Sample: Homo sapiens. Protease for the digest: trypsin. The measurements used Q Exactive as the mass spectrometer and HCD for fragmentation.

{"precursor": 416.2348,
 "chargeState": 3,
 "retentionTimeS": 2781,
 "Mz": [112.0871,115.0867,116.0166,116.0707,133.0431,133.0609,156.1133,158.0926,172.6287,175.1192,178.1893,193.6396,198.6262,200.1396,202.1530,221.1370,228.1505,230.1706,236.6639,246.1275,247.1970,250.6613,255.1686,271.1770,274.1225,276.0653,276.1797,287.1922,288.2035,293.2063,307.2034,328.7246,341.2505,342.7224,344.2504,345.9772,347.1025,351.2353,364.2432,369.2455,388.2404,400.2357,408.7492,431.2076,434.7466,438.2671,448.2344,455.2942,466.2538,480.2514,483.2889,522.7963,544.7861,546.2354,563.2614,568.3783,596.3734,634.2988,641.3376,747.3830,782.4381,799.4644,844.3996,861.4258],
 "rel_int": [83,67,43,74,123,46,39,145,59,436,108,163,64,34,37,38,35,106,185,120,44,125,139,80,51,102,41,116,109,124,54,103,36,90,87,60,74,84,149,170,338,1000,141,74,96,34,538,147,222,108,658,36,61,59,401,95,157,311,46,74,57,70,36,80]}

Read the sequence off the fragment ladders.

The precursor m/z of 416.2348 at charge 3+ translates to a neutral mass of 1245.683 Da.

The y ladder begins at 19.018 (water plus a proton) and is read from the C-terminus:
y1 175.1192: +156.1014 = R
y2 288.2035: +113.0843 = L/I
y3 448.2344: +160.0309 = C(+57.02)
y4 563.2614: +115.0270 = D
y5 634.2988: +71.0374 = A
y6 747.3830: +113.0842 = L/I
y7 861.4258: +114.0428 = N
Delta mass, final y ion to intact peptide (MH+): 385.26 = R with the terminal +229.16

(+229.16)-RNLADC(+57.02)LR matches; calculated mass 1245.681 Da. Note that the steps do not separate L from I.

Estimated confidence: 0.99
Ion assignments: 112.0871 immonium R-NH3 | 133.0431 immonium C(cam) | 158.0926 y(1)-NH3 | 175.1192 y(1) | 193.6396 b(1)++ | 230.1706 cleaved tag | 246.1275 internal-C(+57.02)L-CO | 250.6613 b(2)++ | 271.1770 y(2)-NH3 | 274.1225 internal-C(+57.02)L | 276.0653 internal-DC(+57.02) | 288.2035 y(2) | 307.2034 b(3)++ | 342.7224 b(4)++ | 347.1025 internal-ADC(+57.02) | 400.2357 b(5)++ | 448.2344 y(3) | 480.2514 b(6)++ | 483.2889 b(2)-NH3 | 546.2354 y(4)-NH3 | 563.2614 y(4) | 596.3734 b(3)-NH3 | 634.2988 y(5) | 747.3830 y(6) | 782.4381 b(5)-NH3 | 799.4644 b(5) | 844.3996 y(7)-NH3 | 861.4258 y(7)